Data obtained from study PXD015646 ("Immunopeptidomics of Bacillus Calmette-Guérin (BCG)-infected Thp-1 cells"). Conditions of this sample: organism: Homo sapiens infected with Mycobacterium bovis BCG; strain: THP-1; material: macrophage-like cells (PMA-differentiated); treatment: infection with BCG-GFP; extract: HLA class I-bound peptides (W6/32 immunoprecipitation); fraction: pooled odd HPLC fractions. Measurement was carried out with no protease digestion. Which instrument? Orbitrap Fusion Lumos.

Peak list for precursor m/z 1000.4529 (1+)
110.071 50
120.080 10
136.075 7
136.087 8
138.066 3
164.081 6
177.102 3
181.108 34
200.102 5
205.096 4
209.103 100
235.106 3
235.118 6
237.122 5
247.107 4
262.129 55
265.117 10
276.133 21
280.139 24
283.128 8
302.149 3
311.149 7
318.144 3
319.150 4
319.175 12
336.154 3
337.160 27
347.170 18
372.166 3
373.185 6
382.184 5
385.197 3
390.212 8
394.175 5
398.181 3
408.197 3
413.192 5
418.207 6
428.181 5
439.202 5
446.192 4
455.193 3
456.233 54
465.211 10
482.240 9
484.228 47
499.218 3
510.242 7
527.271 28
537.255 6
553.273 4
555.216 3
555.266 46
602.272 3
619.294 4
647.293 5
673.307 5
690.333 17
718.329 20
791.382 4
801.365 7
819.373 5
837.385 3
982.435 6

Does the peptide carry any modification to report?
No, none.

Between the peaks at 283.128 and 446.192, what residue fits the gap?
The residue mass of tyrosine (Y) is 163.063, which matches the gap of 163.064.

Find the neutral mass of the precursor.
999.446 Da, from (m/z − 1.00728) × 1.

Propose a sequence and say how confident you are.
HAAGFAYTY
Estimated confidence: confident

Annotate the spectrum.
110.07 → immonium H
120.08 → immonium F
136.08 → immonium Y
177.10 → GF-CO internal
181.11 → a2
200.10 → AAG internal
205.10 → GF internal
209.10 → b2
235.11 → AY internal
265.12 → y2-H2O
276.13 → AGF internal
280.14 → b3
283.13 → y2
318.14 → AYT-H2O internal
319.15 → b4-H2O
336.15 → AYT internal
337.16 → b4
347.17 → AAGF internal
428.18 → y3-H2O
446.19 → y3
456.23 → a5
484.23 → b5
499.22 → y4-H2O
527.27 → a6
537.26 → b6-H2O
555.27 → b6
690.33 → a7
718.33 → b7
791.38 → a8
801.37 → b8-H2O
819.37 → b8
982.44 → precursor-H2O